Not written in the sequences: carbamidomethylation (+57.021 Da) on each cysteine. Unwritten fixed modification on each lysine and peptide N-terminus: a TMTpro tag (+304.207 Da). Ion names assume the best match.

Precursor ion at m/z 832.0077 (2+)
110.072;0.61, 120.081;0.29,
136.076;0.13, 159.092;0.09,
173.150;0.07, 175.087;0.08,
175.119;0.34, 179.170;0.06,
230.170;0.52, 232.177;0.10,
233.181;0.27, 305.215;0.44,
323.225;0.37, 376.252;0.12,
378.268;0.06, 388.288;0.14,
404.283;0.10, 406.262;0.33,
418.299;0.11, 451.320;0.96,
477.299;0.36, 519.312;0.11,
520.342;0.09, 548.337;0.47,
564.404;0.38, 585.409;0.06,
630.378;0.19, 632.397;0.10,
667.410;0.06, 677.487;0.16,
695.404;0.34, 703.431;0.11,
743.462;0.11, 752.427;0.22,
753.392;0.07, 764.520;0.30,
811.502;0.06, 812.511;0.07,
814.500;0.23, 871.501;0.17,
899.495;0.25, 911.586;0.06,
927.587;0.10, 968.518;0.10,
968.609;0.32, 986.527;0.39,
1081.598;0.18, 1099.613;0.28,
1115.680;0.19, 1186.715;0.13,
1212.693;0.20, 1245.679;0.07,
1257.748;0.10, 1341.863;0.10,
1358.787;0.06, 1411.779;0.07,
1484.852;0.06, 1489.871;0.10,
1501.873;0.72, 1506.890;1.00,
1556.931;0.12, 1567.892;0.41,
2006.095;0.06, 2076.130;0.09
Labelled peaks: y1 at 451.320; y2 at 564.404; y3 at 677.487; y4 at 764.520; y5 at 911.586; y6 at 968.609; y7 at 1115.680; y8 at 1186.715; y9 at 1257.748; b1 at 406.262; b2 at 477.299; b3 at 548.337; b4 at 695.404; b5 at 752.427; b6 at 899.495; b7 at 986.527; b8 at 1099.613; b9 at 1212.693; b7-H2O at 968.518; b8-H2O at 1081.598; a1 at 378.268; a3 at 520.342; a4 at 667.410; a6 at 871.501; imm. F at 120.081; tag ion at 305.215
Peptide: TAAFGFSLLK (very high, 99%)
Molecular formula: C67[13C]14H129N13[15N]4O19; Theoretical neutral mass: 1662.0002 Da; Error: +0.4 ppm; Share of listed intensity explained: 49%; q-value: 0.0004; Residues the ladder does not order: none

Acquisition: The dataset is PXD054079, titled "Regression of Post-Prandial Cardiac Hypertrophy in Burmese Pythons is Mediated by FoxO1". organism=Python bivittatus. Recorded for this sample: material: heart ventricle tissue; mixed: pooled feeding timepoints (TMT multiplex). The digestion used trypsin. Instrument = Q Exactive HF-X. Multiply charged fragments may be listed at their singly charged m/z, since the data were charge-deconvoluted.